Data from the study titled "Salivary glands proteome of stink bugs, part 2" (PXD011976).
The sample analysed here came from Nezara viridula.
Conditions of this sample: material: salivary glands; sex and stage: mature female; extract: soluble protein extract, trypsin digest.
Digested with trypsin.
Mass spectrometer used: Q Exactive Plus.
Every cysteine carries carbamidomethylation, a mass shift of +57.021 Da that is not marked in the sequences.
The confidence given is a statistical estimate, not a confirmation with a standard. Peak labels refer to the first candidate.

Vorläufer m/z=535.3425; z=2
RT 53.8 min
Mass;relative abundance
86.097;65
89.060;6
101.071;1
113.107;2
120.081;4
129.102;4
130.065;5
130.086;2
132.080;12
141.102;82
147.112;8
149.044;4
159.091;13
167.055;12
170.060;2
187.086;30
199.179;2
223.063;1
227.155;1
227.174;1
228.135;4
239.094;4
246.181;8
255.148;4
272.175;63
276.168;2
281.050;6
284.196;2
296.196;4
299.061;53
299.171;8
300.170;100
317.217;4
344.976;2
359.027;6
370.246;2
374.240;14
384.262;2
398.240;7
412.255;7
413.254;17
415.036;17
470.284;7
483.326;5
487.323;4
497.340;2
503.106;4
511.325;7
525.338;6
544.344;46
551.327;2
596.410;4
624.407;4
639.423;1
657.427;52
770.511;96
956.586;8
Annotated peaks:
* 147.112 = y1 +K
* 246.181 = y2 +V
* 317.217 = y3 +A
* 374.240 = y4 +G
* 487.323 = y5 +L
* 544.344 = y6 +G
* 657.427 = y7 +L
* 770.511 = y8 +L
* 956.586 = y9 +W
* 300.170 = b2 +LW
* 413.254 = b3 +L
* 129.102 = y1-H2O
* 130.086 = y1-NH3
* 470.284 = y9-NH3 2+
* 272.175 = a2
* 199.179 = internal LL-CO
* 227.174 = internal LL
* 228.135 = internal GLG
* 284.196 = internal LLG
* 299.171 = internal GLGA
* 86.097 = Imm-L/I
* 159.091 = Imm-W
Matches: {"LWLLGLGAVK": "firm, 99%"}
Mods: none; Intensity explained: 63%; Bonds covered: 9 of 9; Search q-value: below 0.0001; From protein: Apolipophorin (NEZAVI_LOCUS2652, A0A9P0E3J0); Residues: 390-399; Observed mass: 1068.670 Da; Order not fixed by the main ion series: none